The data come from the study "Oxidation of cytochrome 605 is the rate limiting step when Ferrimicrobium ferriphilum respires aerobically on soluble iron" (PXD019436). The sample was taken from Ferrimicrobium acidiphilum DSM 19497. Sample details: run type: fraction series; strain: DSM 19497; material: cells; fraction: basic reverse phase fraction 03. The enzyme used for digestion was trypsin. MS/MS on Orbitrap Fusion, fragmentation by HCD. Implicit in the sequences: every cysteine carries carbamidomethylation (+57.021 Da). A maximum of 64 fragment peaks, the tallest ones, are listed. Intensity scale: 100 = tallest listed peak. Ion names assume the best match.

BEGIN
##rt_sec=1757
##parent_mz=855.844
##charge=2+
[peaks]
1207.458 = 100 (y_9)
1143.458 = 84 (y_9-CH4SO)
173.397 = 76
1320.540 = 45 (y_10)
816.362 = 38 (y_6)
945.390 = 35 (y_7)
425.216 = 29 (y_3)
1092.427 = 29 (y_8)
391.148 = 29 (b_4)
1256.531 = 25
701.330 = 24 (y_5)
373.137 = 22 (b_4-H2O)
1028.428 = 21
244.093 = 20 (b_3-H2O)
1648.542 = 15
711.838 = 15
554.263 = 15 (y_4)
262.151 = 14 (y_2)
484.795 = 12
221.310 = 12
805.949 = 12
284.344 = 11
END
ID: SSSEIDM(ox)EDFEYSR, probability 99%
Modified residues: oxidation on M7
Calculated monoisotopic mass: 1709.6727 Da
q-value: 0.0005
Species: Ferrimicrobium acidiphilum
Observed mass: 1709.673 Da
Residues whose order the peaks leave open: S1-E4, S13-R14